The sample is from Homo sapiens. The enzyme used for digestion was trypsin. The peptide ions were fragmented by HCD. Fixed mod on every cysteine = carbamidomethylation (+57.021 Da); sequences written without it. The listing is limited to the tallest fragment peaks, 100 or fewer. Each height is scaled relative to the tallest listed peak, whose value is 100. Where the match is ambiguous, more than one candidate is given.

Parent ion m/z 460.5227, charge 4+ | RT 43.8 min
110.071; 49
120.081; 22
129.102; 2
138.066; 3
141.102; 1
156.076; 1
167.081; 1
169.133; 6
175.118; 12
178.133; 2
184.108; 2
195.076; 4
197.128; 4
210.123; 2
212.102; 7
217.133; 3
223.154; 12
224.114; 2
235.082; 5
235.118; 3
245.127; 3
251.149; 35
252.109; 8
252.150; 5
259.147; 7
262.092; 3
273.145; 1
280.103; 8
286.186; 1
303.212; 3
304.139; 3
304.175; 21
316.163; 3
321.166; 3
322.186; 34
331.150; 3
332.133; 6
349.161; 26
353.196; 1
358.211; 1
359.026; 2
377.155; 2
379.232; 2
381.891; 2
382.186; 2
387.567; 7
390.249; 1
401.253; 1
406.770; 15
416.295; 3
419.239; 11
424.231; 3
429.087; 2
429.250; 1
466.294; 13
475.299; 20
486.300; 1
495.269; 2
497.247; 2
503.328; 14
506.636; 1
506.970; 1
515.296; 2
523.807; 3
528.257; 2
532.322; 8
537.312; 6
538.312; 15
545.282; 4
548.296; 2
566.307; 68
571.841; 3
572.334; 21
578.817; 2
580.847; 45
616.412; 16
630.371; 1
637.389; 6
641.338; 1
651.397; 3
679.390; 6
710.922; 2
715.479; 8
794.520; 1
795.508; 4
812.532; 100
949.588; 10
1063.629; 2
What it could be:
1) HLAPFLPNHPVISLKR [firm, 99%]
PTMs: none
Elemental formula: C87H139N25O19
Mass error: -3.4 ppm
Cleavages seen: 14 of 15
Source protein: Glycine dehydrogenase (decarboxylating), mitochondrial (GLDC, P23378)
Position in protein: 775-790
Taxon: Homo sapiens
Observed mass: 1838.062 Da
Order taken from the database: H1-L2
Annotation:
110.071 immonium H
120.081 immonium F
169.133 int PV-CO
175.118 y1
184.108 int PN-CO
197.128 int PV
210.123 b4++
212.102 int PN
217.133 int PF-CO
223.154 a2
224.114 int NH-CO
235.118 int HP
245.127 int PF
251.149 b2
252.109 int NH
286.186 y2-NH3
303.212 y2
304.175 b3-H2O
316.163 int APF
322.186 b3
349.161 int PNH
358.211 int PFL
387.567 y10+++
406.770 y7++
416.295 y3
419.239 b4
429.250 int LAPF
466.294 y8-H2O++
475.299 y8++
486.300 y4-NH3
503.328 y4
506.636 y13+++
506.970 y13+++ 13C
523.807 y9-NH3++
532.322 y9++
538.312 a5
545.282 int PNHPV
548.296 b5-H2O
566.307 b5
571.841 y10-H2O++
572.334 y10-NH3++
580.847 y10++
616.412 y5
637.389 y11++
651.397 a6
679.390 b6
710.922 y12++
715.479 y6
794.520 y7-H2O
795.508 y7-NH3
812.532 y7
949.588 y8
1063.629 y9